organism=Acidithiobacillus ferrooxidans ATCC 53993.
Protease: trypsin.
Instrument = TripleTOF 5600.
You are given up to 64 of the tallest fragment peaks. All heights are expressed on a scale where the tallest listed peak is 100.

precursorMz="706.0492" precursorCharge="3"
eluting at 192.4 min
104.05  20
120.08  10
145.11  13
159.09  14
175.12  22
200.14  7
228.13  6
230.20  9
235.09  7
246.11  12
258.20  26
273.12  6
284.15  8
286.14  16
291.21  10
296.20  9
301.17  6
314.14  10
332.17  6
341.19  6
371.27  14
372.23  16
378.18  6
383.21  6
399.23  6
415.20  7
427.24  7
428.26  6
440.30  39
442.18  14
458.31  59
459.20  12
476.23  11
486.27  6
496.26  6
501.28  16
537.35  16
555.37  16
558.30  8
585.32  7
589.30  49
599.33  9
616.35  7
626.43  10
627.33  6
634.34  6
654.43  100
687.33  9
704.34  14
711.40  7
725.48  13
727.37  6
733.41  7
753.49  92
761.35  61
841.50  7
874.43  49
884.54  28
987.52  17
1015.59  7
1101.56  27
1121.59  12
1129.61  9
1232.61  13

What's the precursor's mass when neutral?
2115.126 Da, which is the difference m/z − 1.00728 multiplied by 3.

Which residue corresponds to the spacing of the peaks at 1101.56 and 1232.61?
The interval measures 131.05 and matches methionine (M), residue mass 131.04.

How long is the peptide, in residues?
It contains 17 residues.

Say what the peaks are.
[(175.12, "y1"), (476.23, "y3"), (589.30, "y4"), (704.34, "y5"), (761.35, "y6"), (874.43, "y7"), (987.52, "y8"), (1101.56, "y9"), (1232.61, "y10"), (258.20, "b1"), (371.27, "b2"), (458.31, "b3"), (555.37, "b4"), (654.43, "b5"), (753.49, "b6"), (884.54, "b7"), (1015.59, "b8"), (1129.61, "b9"), (273.12, "y2-17"), (459.20, "y3-17"), (440.30, "b3-18"), (537.35, "b4-18"), (230.20, "a1"), (626.43, "a5"), (286.14, "internal LGD"), (427.24, "internal PVVM"), (104.05, "imm. M"), (159.09, "imm. W")]

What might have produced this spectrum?
(+144.10)-LISPVVMMNLLGDLWDR
Estimated probability: 0.99

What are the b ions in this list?
b1, b2, b3, b4, b5, b6, b7, b8 and b9.